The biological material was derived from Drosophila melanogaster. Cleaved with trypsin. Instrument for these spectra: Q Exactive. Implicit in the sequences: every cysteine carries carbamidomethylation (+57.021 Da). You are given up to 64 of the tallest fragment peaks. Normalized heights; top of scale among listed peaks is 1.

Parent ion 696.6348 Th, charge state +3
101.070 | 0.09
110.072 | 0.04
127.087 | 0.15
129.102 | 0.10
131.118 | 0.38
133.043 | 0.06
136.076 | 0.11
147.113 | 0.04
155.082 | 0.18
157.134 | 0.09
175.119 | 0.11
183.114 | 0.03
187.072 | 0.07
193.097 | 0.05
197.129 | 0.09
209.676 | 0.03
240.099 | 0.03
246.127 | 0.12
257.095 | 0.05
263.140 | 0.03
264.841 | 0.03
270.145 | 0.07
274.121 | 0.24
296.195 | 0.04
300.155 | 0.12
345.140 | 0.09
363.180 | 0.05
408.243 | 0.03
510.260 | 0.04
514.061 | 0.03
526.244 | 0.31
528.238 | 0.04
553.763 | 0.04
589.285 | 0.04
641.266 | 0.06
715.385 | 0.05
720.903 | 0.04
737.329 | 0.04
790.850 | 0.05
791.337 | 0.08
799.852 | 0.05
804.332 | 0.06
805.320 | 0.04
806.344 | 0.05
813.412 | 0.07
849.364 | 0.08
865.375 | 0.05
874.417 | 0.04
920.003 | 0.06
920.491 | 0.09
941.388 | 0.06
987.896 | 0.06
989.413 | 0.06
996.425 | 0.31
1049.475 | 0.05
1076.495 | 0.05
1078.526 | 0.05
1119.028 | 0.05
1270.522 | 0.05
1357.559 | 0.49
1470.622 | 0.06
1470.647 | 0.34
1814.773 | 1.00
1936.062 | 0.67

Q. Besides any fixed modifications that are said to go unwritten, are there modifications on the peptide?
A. Negative.

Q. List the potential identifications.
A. LCSEQLSSQNHYDYGMR
Match confidence: near certain

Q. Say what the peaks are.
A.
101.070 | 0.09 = imm. Q
110.072 | 0.04 = imm. H
127.087 | 0.15 = ?
129.102 | 0.10 = ?
131.118 | 0.38 = ?
133.043 | 0.06 = imm. C(cam)
136.076 | 0.11 = imm. Y
147.113 | 0.04 = ?
155.082 | 0.18 = ?
157.134 | 0.09 = ?
175.119 | 0.11 = y1
183.114 | 0.03 = ?
187.072 | 0.07 = ?
193.097 | 0.05 = ?
197.129 | 0.09 = ?
209.676 | 0.03 = ?
240.099 | 0.03 = ?
246.127 | 0.12 = a2
257.095 | 0.05 = ?
263.140 | 0.03 = ?
264.841 | 0.03 = ?
270.145 | 0.07 = ?
274.121 | 0.24 = b2
296.195 | 0.04 = ?
300.155 | 0.12 = ?
345.140 | 0.09 = internal SEQ
363.180 | 0.05 = y3
408.243 | 0.03 = ?
510.260 | 0.04 = ?
514.061 | 0.03 = ?
526.244 | 0.31 = y4
528.238 | 0.04 = ?
553.763 | 0.04 = ?
589.285 | 0.04 = ?
641.266 | 0.06 = y5
715.385 | 0.05 = ?
720.903 | 0.04 = ?
737.329 | 0.04 = ?
790.850 | 0.05 = y13-H2O^2
791.337 | 0.08 = y13-NH3^2
799.852 | 0.05 = y13^2
804.332 | 0.06 = y6
805.320 | 0.04 = ?
806.344 | 0.05 = ?
813.412 | 0.07 = ?
849.364 | 0.08 = ?
865.375 | 0.05 = ?
874.417 | 0.04 = ?
920.003 | 0.06 = ?
920.491 | 0.09 = ?
941.388 | 0.06 = y7
987.896 | 0.06 = y16^2
989.413 | 0.06 = ?
996.425 | 0.31 = ?
1049.475 | 0.05 = ?
1076.495 | 0.05 = ?
1078.526 | 0.05 = ?
1119.028 | 0.05 = ?
1270.522 | 0.05 = y10
1357.559 | 0.49 = y11
1470.622 | 0.06 = ?
1470.647 | 0.34 = y12
1814.773 | 1.00 = y15
1936.062 | 0.67 = ?